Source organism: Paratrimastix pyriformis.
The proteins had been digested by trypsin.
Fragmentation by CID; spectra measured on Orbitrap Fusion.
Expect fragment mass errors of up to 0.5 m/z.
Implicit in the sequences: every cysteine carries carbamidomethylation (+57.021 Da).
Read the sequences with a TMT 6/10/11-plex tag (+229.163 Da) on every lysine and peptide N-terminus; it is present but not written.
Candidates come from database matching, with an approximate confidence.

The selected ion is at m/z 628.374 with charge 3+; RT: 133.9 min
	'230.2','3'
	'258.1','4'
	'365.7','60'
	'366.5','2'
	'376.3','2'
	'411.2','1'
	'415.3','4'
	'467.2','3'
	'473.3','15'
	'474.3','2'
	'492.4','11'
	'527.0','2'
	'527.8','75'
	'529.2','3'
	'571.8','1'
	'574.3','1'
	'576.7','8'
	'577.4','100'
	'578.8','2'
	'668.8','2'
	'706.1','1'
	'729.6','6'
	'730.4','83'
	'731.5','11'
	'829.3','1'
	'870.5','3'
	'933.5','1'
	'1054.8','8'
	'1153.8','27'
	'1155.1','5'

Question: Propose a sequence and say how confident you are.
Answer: ALLEVDLAVPCPK
ID confidence: secure

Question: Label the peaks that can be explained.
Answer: 365.7 (y4++), 376.3 (y1), 415.3 (y5++), 473.3 (y2), 474.3 (y2 13C), 492.4 (b7++), 527.8 (b8++), 577.4 (b9++), 730.4 (y4), 731.5 (y4 13C), 870.5 (b6), 1054.8 (b8), 1153.8 (b9)

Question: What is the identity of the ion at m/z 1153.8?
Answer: Ion: b9. m/z: 1153.8. Corresponds to the first 9 residues (ALLEVDLAV), charge 1+.